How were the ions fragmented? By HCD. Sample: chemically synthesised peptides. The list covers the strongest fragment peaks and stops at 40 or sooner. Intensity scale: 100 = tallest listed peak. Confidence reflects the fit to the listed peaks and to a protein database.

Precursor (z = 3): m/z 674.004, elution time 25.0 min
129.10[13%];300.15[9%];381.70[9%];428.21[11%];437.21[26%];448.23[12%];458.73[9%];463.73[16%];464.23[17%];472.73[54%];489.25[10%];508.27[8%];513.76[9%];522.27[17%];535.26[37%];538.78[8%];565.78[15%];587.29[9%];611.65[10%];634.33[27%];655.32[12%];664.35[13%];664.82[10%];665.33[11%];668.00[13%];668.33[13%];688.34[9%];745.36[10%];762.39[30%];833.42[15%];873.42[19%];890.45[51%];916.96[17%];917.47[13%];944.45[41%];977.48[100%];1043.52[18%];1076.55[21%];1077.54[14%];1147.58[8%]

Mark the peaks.
381.70: y6++
428.21: b9-H2O++
437.21: b9++
448.23: y3
463.73: b10-H2O++
464.23: b10-H2O++ isotope
472.73: b10++
489.25: y9++
513.76: b11-NH3++
522.27: b11++
535.26: y4
538.78: y10++
565.78: b12++
587.29: b6
634.33: y5
668.00: p-H2O+++
668.33: p-NH3+++
688.34: b7
745.36: b8
762.39: y6
833.42: y7
873.42: b9
890.45: y8
944.45: b10
977.48: y9
1043.52: b11
1076.55: y10
1147.58: y11

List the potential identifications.
SSRAGQTGQAVSGAQVSSWR - high, 99%

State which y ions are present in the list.
y3, y4, y5, y6, y7, y8, y9, y10 and y11.